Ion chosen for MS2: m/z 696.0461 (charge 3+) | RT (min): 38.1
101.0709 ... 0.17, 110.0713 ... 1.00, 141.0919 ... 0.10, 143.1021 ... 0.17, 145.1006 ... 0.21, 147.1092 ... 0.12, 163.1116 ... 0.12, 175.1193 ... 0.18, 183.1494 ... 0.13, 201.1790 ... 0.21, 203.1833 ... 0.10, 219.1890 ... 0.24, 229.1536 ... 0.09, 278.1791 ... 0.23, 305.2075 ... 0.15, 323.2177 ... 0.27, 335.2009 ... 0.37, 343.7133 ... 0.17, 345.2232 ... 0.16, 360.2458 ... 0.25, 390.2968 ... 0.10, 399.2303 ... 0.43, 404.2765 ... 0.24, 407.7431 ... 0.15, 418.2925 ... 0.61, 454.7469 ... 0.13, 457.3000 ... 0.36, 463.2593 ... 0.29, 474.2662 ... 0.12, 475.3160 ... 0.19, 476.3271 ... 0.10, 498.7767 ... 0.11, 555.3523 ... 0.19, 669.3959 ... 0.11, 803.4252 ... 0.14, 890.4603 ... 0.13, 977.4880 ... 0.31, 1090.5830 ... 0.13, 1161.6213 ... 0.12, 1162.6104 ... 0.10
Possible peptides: {"[iTRAQ8plex]-LHNQQALSSSIEEGLR": 0.99}
PTMs: an iTRAQ 8-plex tag on the N-terminus; Formula: C81[13C]7H148N27[15N]O30; Error: +2.1 ppm; Bond coverage: 12 of 15; Measured neutral mass: 2085.116 Da
Fragment annotation:
m/z 101.0709: imm(Q)
m/z 110.0713: imm(H)
m/z 175.1193: y_1
m/z 278.1791: b_2²⁺
m/z 335.2009: b_3²⁺
m/z 345.2232: y_3
m/z 390.2968: a_1
m/z 399.2303: b_4²⁺
m/z 418.2925: b_1
m/z 454.7469: b_5-NH3²⁺
m/z 463.2593: b_5²⁺
m/z 474.2662: y_4
m/z 498.7767: b_6²⁺
m/z 555.3523: b_2
m/z 669.3959: b_3
m/z 803.4252: y_7
m/z 890.4603: y_8
m/z 977.4880: y_9
m/z 1090.5830: y_10
m/z 1161.6213: y_11

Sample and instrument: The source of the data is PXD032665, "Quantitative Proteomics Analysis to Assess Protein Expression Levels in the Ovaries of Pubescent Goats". Organism of origin: Capra hircus. Conditions of this sample: strain: Anhui white goat; material: ovary; itraq mix: prepubertal and pubertal ovaries. Digestion: trypsin. Mass spectrometer used: Q Exactive HF.